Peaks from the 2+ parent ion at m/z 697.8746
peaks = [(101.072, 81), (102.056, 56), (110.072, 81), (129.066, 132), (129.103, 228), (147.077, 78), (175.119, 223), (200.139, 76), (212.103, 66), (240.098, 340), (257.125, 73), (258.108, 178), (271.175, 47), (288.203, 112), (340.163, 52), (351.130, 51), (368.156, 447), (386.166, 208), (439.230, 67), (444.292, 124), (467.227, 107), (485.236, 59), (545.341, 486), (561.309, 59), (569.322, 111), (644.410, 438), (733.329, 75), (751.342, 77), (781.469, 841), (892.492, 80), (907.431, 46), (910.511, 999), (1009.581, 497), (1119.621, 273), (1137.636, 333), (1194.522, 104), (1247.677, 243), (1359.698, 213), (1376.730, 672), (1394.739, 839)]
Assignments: imm(Q) = 101.07, a1 = 102.06, imm(H) = 110.07, y1 = 175.12, b2-H2O = 240.10, QQ internal = 257.13, b2 = 258.11, y2-NH3 = 271.18, y2 = 288.20, b3-H2O = 368.16, b3 = 386.17, y4 = 444.29, b4-H2O = 467.23, b4 = 485.24, y5 = 545.34, y10^2 = 569.32, y6 = 644.41, b6-H2O = 733.33, b6 = 751.34, y7 = 781.47, y8 = 910.51, y9 = 1009.58, y10-H2O = 1119.62, y10 = 1137.64, y11-H2O = 1247.68, precursor = 1394.74
Sequences that fit:
1. EQQVEHVTGVLR | confident, 99%
Chemical formula: C59H99N19O20; Precursor mass error: +2.3 ppm; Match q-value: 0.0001; Precursor neutral mass: 1393.735 Da; Order not shown by the fragments: E1-Q2, G9-V10

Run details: Sample from Verticillium dahliae JR2. Proteolysis: trypsin. Instrument: Q Exactive HF. These are deconvoluted peaks, so an ion of higher charge, the precursor included, can appear at its 1+ m/z.